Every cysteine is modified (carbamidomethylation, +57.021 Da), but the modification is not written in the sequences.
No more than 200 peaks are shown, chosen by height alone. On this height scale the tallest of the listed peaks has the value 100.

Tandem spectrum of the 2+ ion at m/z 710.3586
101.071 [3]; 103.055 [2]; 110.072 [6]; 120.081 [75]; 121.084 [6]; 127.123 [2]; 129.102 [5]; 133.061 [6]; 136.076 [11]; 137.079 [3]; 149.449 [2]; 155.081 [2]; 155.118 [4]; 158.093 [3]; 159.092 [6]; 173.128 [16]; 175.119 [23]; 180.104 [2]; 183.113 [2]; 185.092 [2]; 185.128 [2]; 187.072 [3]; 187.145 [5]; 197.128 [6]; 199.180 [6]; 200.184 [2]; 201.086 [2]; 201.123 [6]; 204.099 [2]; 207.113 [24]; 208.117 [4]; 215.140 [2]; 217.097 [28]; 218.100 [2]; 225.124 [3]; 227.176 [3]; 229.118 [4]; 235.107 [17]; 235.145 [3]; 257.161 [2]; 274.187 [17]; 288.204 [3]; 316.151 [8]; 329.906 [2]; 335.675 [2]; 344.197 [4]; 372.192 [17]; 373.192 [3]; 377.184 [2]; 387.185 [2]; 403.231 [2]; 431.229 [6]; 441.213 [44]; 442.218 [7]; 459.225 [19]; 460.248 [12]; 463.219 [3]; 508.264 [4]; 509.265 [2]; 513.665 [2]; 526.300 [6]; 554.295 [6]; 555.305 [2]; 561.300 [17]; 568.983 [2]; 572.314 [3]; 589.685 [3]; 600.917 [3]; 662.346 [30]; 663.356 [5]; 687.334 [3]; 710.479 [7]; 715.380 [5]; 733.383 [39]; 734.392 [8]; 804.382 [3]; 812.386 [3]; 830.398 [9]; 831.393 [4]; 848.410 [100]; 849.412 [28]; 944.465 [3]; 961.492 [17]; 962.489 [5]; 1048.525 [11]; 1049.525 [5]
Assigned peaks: 175.119 y1, 274.187 y2, 403.231 y3, 460.248 y4, 561.300 y5, 662.346 y6, 733.383 y7, 848.410 y8, 961.492 y9, 1048.525 y10, 225.124 b2, 372.192 b3, 459.225 b4, 572.314 b5, 687.334 b6, 158.093 y1-17, 257.161 y2-17, 715.380 y7-18, 830.398 y8-18, 944.465 y9-17, 207.113 b2-18, 441.213 b4-18, 554.295 b5-18, 197.128 a2, 344.197 a3, 431.229 a4, 173.128 SI-28 internal, 183.113 SI-18 internal, 187.072 DA internal, 201.123 SI internal, 217.097 FS-18 internal, 229.118 ID internal, 235.107 FS internal, 316.151 SID internal, 387.185 SIDA internal, 463.219 FSID internal, 101.071 immonium Q, 120.081 immonium F, 121.084 immonium F 13C, 208.117 b2-18 13C, 218.100 FS-18 internal 13C, 373.192 b3 13C, 442.218 b4-18 13C, 734.392 y7 13C, 849.412 y8 13C, 962.489 y9 13C, 1049.525 y10 13C
Best match: (pyro)-QLFSIDATTGEVR
Conf.: secure
Alternatives: n/a
Modified residues: cyclisation to pyroglutamate on the N-terminus
Elemental formula: C62H98N16O22
Precursor mass error: -1.1 ppm
Matched intensity: 84%
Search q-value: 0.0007
From protein: Cadherin-related neuronal receptor c2 (Pcdhac2, Q767H7)
Protein positions: 305-317
Neutral mass: 1418.703 Da
Stretches of unproven order: Q1-L2

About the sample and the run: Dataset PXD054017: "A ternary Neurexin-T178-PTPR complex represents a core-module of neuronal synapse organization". The study's record names Mus musculus and Rattus norvegicus. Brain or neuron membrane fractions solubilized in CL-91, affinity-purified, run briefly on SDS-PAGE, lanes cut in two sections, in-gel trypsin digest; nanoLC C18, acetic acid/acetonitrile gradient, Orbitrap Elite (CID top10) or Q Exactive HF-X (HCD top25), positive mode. Sample details: genotype: T178B knockdown (shRNA); treatment: affinity purification with anti-PTPRS; method: Q Exactive HF-X, HCD top25. Digestion of the proteins employed trypsin.